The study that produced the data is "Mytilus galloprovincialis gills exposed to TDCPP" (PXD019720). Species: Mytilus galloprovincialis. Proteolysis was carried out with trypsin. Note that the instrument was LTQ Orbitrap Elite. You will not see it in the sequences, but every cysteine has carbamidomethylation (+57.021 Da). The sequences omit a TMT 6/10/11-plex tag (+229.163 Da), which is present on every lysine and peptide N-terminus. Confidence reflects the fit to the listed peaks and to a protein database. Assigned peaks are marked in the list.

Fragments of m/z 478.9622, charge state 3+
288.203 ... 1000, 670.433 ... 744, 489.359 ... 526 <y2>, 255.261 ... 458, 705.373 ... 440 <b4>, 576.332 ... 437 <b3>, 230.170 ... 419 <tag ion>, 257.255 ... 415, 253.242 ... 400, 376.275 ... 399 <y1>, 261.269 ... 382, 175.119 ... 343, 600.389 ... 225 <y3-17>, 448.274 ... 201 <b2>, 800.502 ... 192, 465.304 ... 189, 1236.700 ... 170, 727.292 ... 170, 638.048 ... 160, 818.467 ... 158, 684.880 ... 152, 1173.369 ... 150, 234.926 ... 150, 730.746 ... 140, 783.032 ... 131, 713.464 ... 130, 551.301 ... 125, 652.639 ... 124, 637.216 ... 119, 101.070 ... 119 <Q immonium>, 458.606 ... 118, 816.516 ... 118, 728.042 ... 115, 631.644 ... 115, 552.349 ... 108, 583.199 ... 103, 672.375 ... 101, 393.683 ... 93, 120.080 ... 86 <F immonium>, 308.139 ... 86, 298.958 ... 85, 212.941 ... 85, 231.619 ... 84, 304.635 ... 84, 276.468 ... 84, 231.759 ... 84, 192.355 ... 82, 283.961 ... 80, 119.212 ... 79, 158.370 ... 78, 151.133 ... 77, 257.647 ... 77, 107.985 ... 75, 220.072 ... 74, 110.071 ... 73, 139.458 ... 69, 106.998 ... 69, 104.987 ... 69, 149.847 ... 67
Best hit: AFQELQIK (0.99)
Modifications: only the fixed ones; Backbone bonds with an ion: 5 of 7; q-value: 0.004; Taxon: Mytilus galloprovincialis; Measured neutral mass: 1433.865 Da